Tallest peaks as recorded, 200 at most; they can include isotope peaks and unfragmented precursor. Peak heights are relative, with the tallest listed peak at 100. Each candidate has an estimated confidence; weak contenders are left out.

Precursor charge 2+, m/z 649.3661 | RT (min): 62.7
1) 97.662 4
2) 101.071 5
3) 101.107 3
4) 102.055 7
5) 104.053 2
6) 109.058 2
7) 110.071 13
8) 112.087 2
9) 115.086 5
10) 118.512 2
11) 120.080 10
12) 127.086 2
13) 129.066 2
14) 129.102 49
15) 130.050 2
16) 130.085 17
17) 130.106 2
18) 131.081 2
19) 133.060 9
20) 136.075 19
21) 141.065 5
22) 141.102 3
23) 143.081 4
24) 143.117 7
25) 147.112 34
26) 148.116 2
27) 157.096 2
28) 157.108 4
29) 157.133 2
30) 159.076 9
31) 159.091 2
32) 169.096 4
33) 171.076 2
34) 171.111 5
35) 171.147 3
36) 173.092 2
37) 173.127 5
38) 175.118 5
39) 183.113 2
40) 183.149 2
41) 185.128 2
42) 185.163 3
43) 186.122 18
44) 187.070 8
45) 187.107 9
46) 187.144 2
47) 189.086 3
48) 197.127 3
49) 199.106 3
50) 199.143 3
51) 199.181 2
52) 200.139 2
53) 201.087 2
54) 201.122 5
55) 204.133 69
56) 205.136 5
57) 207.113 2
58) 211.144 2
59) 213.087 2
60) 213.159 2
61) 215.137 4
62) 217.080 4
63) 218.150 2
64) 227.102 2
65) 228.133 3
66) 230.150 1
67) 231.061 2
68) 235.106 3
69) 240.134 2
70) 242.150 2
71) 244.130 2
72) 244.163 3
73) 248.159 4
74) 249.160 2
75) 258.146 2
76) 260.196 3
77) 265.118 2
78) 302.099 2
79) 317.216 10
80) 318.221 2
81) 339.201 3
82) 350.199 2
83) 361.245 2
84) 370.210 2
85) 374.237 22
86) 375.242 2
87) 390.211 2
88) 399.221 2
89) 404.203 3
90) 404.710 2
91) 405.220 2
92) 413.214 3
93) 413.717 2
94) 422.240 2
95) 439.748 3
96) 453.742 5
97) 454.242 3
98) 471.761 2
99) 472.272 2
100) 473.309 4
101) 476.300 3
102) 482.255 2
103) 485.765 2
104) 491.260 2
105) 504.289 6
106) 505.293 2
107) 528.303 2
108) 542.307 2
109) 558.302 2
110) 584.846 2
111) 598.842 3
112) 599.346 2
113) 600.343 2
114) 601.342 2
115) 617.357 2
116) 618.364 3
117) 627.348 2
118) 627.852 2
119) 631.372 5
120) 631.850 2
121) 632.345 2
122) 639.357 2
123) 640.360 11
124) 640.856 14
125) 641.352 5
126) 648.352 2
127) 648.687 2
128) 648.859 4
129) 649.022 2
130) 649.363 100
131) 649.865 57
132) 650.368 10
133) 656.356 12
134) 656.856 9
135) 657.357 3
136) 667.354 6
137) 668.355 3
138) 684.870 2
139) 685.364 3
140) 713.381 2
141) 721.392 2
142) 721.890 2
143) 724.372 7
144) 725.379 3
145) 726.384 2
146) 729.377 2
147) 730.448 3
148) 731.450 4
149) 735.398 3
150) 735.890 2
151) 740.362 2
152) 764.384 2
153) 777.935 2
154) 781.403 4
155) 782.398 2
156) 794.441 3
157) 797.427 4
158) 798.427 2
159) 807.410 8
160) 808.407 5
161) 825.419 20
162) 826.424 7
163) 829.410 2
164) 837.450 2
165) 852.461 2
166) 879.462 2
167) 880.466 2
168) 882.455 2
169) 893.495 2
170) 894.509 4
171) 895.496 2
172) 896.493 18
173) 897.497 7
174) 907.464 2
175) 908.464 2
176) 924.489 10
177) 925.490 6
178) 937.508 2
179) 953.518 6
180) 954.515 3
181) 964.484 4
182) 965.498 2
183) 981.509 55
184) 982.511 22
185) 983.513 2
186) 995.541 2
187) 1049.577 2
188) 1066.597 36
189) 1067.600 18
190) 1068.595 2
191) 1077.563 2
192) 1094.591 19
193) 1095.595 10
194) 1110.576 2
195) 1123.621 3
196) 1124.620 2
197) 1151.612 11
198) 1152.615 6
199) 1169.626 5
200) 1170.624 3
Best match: RTFVYGTVGIGK
Assignment confidence: high
Alternative assignments: none
Mods: none
Formula: C60H96N16O16
Mass error: -1.1 ppm
Bonds covered: 9 of 11
Measured neutral mass: 1296.718 Da
Explained peaks: K immonium (101.107), R-17 immonium (112.087), F immonium (120.080), y1-18 (129.102), y1-17 (130.085), y1-18 isotope (130.106), internal-GT-28 (131.081), Y immonium (136.075), internal-GT-18 (141.065), internal-GI-28 (143.117), y1 (147.112), y1 isotope (148.116), internal-VG (157.096), internal-GT (159.076), internal-GI (171.111), internal-TV-28 (173.127), internal-TV-18 (183.113), y2-18 (186.122), y2-17 (187.107), internal-TV (201.122), y2 (204.133), y2 isotope (205.136), internal-GIG (228.133), y3 (317.216), y3 isotope (318.221), y4 (374.237), y4 isotope (375.242), b3 (405.220), b7^2 (413.214), b7^2 isotope (413.717), b8-18^2 (453.742), b8-18^2 isotope (454.242), y5 (473.309), b9-18^2 (482.255), b9^2 (491.260), b4 (504.289), b4 isotope (505.293), y7 (631.372), a5 (639.357), parent-18^2 (640.360), parent-17^2 (640.856), parent-17^2 isotope (641.352), parent^2 (649.363), parent^2 isotope (649.865), parent^2 2nd isotope (650.368), b5 (667.354), b5 isotope (668.355), b6 (724.372), b6 isotope (725.379), b6 2nd isotope (726.384), y8 (794.441), a7 (797.427), a7 isotope (798.427), b7-18 (807.410), b7-18 isotope (808.407), b7 (825.419), b7 isotope (826.424), y9 (893.495), a8 (896.493), a8 isotope (897.497), b8-17 (907.464), b8-17 isotope (908.464), b8 (924.489), b8 isotope (925.490), a9 (953.518), a9 isotope (954.515), b9-17 (964.484), b9 (981.509), b9 isotope (982.511), b9 2nd isotope (983.513), a10 (1066.597), a10 isotope (1067.600), a10 2nd isotope (1068.595), b10-17 (1077.563), b10 (1094.591), b10 isotope (1095.595), a11 (1123.621), a11 isotope (1124.620), b11 (1151.612), b11 isotope (1152.615)

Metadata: Digest: trypsin. MS instrument: Q Exactive Plus | fragmentation: HCD.